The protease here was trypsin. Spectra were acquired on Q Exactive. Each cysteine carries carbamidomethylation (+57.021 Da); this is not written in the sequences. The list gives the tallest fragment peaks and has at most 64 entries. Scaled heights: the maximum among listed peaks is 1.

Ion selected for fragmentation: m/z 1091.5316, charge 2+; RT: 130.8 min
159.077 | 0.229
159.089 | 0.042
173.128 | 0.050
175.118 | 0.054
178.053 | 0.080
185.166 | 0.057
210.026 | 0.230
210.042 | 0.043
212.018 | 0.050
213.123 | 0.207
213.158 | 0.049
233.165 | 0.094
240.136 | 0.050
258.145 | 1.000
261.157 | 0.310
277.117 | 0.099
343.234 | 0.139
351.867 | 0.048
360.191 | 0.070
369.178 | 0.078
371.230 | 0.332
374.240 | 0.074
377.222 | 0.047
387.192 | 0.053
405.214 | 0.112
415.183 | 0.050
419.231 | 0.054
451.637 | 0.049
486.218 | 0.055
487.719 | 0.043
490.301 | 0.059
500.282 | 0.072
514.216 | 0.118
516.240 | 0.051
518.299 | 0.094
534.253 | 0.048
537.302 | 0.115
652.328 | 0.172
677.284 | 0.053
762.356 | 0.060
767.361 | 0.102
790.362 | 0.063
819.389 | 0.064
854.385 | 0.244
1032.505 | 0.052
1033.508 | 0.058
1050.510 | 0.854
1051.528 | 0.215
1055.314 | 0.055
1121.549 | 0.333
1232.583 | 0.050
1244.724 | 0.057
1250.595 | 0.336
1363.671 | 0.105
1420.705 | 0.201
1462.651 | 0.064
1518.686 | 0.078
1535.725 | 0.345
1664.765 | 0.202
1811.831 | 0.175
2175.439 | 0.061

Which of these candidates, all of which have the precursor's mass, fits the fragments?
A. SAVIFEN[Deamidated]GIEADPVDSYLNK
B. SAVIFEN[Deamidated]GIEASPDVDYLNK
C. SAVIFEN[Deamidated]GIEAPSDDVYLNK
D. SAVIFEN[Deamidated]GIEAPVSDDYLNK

The answer is D.

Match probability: 0.99
Peak labels:
261.157	y(2)
374.240	y(3)
537.302	y(4)
652.328	y(5)
767.361	y(6)
854.385	y(7)
1050.510	y(9)
1121.549	y(10)
1250.595	y(11)
1363.671	y(12)
1420.705	y(13)
1535.725	y(14)
1664.765	y(15)
1811.831	y(16)
159.077	b(2)
258.145	b(3)
371.230	b(4)
518.299	b(5)
762.356	b(7)
819.389	b(8)
1032.505	y(9)-H2O
1232.583	y(11)-H2O
1518.686	y(14)-NH3
240.136	b(3)-H2O
500.282	b(5)-H2O
343.234	a(4)
490.301	a(5)
185.166	int. VI-CO
213.158	int. VI
277.117	int. FE
415.183	int. EN[Deamidated]GI
514.216	int. PVSDD
1033.508	y(9)-H2O M+1